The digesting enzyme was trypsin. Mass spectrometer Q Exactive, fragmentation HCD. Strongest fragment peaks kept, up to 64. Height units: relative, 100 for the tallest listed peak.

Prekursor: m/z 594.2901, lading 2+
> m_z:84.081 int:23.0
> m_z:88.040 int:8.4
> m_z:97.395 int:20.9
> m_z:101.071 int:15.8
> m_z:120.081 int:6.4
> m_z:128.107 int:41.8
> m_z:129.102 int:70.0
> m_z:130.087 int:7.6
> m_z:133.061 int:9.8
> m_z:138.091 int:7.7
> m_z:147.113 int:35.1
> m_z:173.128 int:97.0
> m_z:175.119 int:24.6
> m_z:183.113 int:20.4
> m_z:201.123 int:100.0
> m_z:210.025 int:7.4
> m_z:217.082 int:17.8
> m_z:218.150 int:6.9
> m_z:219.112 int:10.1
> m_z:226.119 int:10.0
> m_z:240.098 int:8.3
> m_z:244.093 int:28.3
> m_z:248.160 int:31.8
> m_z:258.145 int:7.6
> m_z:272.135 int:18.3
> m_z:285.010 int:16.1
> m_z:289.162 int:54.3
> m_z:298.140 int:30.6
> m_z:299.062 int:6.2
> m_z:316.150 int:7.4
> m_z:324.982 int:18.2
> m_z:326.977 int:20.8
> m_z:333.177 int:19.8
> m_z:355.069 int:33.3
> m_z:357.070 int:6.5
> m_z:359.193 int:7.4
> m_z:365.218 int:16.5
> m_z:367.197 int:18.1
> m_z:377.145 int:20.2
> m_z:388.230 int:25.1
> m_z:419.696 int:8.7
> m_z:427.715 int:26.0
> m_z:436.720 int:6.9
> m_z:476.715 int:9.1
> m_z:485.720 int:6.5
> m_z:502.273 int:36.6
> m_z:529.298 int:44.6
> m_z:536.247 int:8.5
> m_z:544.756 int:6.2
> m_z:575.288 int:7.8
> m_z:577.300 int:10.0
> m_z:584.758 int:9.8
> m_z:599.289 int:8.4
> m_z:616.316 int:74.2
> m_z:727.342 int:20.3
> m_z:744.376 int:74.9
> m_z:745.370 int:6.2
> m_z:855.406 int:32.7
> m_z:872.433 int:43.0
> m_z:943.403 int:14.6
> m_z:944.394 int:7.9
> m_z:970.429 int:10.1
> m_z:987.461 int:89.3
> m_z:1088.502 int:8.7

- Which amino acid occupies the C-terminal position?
  R, that is, arginine.

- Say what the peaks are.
    175.119 y1 +R
  289.162 y2 +N
  388.230 y3 +V
  502.273 y4 +N
  616.316 y5 +N
  744.376 y6 +Q
  872.433 y7 +Q
  436.720 y7(2+)
  987.461 y8 +D
  1088.502 y9 +T
  544.756 y9(2+)
  201.123 b2 +VT
  316.150 b3 +D
  272.135 y2-NH3
  599.289 y5-NH3
  727.342 y6-NH3
  855.406 y7-NH3
  970.429 y8-NH3
  485.720 y8-NH3(2+)
  536.247 y9-NH3(2+)
  183.113 b2-H2O
  298.140 b3-H2O
  173.128 a2
  217.082 internal TD
  244.093 internal DQ
  88.040 immonium D
  101.071 immonium Q

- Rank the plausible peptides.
  * VTDQQNNVNR 99%

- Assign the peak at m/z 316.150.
  Identity of m/z 316.150: b3 - the first 3 residues (VTD), charge 1+.

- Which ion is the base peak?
  The peak at m/z 201.123 comes from b2, that is, the first 2 residues (VT), charge 1+.